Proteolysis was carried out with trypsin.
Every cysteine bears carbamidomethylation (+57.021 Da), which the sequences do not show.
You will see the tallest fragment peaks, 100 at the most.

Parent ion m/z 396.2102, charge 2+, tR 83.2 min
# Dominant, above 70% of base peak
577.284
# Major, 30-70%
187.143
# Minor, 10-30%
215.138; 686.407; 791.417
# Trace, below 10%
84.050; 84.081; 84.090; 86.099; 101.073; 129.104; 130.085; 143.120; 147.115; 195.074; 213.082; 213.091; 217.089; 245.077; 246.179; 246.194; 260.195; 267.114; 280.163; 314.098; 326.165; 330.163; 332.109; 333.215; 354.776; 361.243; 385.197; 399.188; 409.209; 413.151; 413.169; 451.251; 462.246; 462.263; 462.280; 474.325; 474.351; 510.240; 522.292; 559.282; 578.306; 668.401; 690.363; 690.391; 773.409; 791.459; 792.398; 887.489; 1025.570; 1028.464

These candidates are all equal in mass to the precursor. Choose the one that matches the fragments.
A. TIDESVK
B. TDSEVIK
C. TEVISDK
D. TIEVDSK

(A)

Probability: 0.99
Explained peaks: 147.115 = y1, 246.179 = y2, 333.215 = y3, 462.263 = y4, 577.284 = y5, 690.363 = y6, 215.138 = b2, 330.163 = b3, 129.104 = y1-H2O, 130.085 = y1-NH3, 559.282 = y5-H2O, 187.143 = a2, 791.417 = precursor, 245.077 = internal DE, 314.098 = internal DES-H2O, 332.109 = internal DES, 84.081 = Imm-K-NH3, 86.099 = Imm-L/I